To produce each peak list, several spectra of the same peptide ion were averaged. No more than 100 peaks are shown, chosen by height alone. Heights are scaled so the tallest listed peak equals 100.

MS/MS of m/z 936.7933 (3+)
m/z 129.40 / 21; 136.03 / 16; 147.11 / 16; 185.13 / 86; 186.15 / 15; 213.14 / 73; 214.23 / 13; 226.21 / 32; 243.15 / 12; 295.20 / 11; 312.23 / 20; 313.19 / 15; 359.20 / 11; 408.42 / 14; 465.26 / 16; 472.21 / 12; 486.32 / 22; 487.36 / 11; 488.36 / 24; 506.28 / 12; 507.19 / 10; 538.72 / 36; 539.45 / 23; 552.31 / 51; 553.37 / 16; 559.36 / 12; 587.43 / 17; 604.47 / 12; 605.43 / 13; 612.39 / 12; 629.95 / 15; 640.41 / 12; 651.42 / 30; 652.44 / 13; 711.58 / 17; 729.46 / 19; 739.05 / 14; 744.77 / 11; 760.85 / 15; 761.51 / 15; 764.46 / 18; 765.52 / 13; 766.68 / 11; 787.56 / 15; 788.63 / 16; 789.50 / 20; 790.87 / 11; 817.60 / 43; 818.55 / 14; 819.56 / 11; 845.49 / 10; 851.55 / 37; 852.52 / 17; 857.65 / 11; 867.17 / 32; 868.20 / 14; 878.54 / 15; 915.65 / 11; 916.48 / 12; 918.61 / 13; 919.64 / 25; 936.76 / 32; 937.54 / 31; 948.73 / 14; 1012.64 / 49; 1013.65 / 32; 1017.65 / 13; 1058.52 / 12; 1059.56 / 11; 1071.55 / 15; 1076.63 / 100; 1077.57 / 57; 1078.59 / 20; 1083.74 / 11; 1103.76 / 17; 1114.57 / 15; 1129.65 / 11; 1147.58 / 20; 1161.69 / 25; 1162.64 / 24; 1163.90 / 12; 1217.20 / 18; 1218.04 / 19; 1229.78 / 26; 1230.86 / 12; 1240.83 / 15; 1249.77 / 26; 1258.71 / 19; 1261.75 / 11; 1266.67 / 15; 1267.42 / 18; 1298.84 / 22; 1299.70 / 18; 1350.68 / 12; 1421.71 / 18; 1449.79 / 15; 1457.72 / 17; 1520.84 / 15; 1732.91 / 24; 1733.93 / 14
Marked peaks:
147.11 y1
408.42 y3
465.26 y4
552.31 y5
651.42 y6
764.46 y7
851.55 y8
1076.63 y10
538.72 y10(2+)
1147.58 y11
1261.75 y12
1298.84 y24(2+)
213.14 b2
312.23 b3
604.47 b5
817.60 b7
1229.78 b11
739.05 b13(2+)
1732.91 b16
867.17 b16(2+)
915.65 b17(2+)
185.13 a2
136.03 immonium Y
553.37 y5 iso1
652.44 y6 iso1
818.55 b7 iso1
852.52 y8 iso1
1077.57 y10 iso1
1230.86 b11 iso1
1733.93 b16 iso1
Possible identities:
1. VIVYEGRPSIDC(cam)SANAPQSLVSGM(ox)NK: 99%
Calculated monoisotopic mass: 2807.3582 Da | Bonds covered: 17 of 25

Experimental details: Source species: Zea mays. Fragmentation used: HCD. Expect fragment mass errors of up to 0.5 m/z.